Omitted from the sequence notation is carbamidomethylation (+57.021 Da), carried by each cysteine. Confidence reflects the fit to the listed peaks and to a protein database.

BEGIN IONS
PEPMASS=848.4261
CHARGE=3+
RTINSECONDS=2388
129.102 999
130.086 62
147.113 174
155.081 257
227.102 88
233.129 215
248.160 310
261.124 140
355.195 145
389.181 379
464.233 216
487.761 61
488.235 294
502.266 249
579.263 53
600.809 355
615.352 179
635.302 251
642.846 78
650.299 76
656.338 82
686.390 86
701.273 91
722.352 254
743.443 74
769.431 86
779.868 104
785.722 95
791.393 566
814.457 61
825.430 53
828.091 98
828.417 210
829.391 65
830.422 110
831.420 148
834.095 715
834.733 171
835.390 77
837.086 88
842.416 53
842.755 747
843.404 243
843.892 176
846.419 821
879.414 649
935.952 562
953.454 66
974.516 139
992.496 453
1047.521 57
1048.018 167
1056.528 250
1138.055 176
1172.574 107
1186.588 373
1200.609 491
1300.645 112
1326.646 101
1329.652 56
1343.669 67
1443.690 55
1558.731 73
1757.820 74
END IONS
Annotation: 129.102 is y1-H2O, 130.086 is y1-NH3, 147.113 is y1, 227.102 is EP internal, 233.129 is PY-CO internal, 248.160 is y2, 261.124 is PY internal, 355.195 is PEK internal, 389.181 is PYQ internal, 464.233 is y4, 487.761 is y9^2, 502.266 is PYQL internal, 579.263 is y5, 600.809 is y11^2, 615.352 is PYQLI internal, 650.299 is y6, 656.338 is b5-NH3, 686.390 is PYQLIA internal, 722.352 is y13^2, 769.431 is b6-NH3, 779.868 is y14^2, 791.393 is y21^3, 828.417 is y8-H2O, 829.391 is y8-NH3, 835.390 is y15-NH3^2, 842.416 is p-H2O^3, 842.755 is p-NH3^3, 843.892 is y15^2, 846.419 is y8, 879.414 is y16^2, 935.952 is y17^2, 974.516 is y9, 992.496 is y18^2, 1047.521 is y19-H2O^2, 1048.018 is y19-NH3^2, 1056.528 is y19^2, 1138.055 is y20^2, 1186.588 is y21^2, 1200.609 is y11, 1326.646 is b11-NH3, 1329.652 is y12, 1343.669 is b11, 1443.690 is y13, 1558.731 is y14, 1757.820 is y16
Call: (+43.01)-KPYQLIAQDNEPEKPVADSETK [fairly confident, 90%]
Mods: carbamylation on the N-terminus
Molecular formula: C110H175N29O40
Error: +0.5 ppm
Intensity explained: 78%
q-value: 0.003
Protein match: Excitatory amino acid transporter 1 (Slc1a3, P56564)
Observed mass: 2542.256 Da
Residues whose order the peaks leave open: P12-E13, P15-V16, S19-E20

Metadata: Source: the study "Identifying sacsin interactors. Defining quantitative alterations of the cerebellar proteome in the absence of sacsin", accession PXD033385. Species listed for the study: Homo sapiens and Mus musculus. Recorded for this sample: strain: C57BL/6; material: cerebellum; genotype: Sacs knockout; extract: whole tissue lysate (8 M urea); method: Orbitrap Exploris 480. Enzyme: trypsin. How were the ions fragmented? By HCD.